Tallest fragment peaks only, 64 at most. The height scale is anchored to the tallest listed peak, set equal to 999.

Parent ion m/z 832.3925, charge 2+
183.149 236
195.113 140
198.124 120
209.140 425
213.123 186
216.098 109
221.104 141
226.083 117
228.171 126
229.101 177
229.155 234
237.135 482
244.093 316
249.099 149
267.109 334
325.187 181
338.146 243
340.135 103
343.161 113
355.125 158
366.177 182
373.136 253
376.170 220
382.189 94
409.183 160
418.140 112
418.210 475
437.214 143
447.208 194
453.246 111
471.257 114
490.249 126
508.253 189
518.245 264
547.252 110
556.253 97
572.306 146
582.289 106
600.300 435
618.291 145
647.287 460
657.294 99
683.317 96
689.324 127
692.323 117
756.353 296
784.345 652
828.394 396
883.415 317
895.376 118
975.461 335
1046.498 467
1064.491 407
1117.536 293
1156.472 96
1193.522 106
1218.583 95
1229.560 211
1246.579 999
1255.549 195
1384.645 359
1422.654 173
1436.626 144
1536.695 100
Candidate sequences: {"KVNEEPMFAAEHVY": "very high, 99%"}
Precursor mass error: -0.4 ppm | Observed mass: 1662.770 Da | Specificity: one end was not made by the enzyme | Residues whose order the peaks leave open: K1-V2, N3-E4, P6-M7, V13-Y14
Labelled peaks:
  1246.579 b11
  418.210 y3
  1046.498 b9
  647.287 PMFAAE internal
  600.300 b5
  1064.491 y9
  828.394 b7
  975.461 b8
  1117.536 b10
  518.245 PMFAA internal
  373.136 NEE internal
  338.146 AEH internal
  376.170 PMF internal
  1229.560 b11-NH3
  447.208 PMFA internal
  366.177 EHV internal
  325.187 b3-NH3
  409.183 AAEH internal
  355.125 NEE-H2O internal
  572.306 a5
  618.291 y5
  1436.626 y12
  437.214 AEHV internal
  689.324 y6
  228.171 b2
  692.323 b12 2+
  471.257 b4
  343.161 VNE internal
  453.246 b4-H2O
  547.252 y4
  1193.522 y10
  582.289 b5-H2O
  683.317 b12-H2O 2+
  1218.583 a11

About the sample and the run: The analysed material came from Caenorhabditis elegans. The sample: strain: syp-4::ha(ie29); gfp::cosa-1(meIs8); genotype: HA-tagged SYP-4, GFP-tagged COSA-1; material: meiotic nuclei from germline; time: young adult (48 hours after L1); medium: peptone-enriched nematode growth medium with E. coli OP50; treatment: bait: anti-HA antibody (SYP-4::HA); extract: anti-HA immunoprecipitation, in-gel digestion. Digestion of the proteins employed chymotrypsin.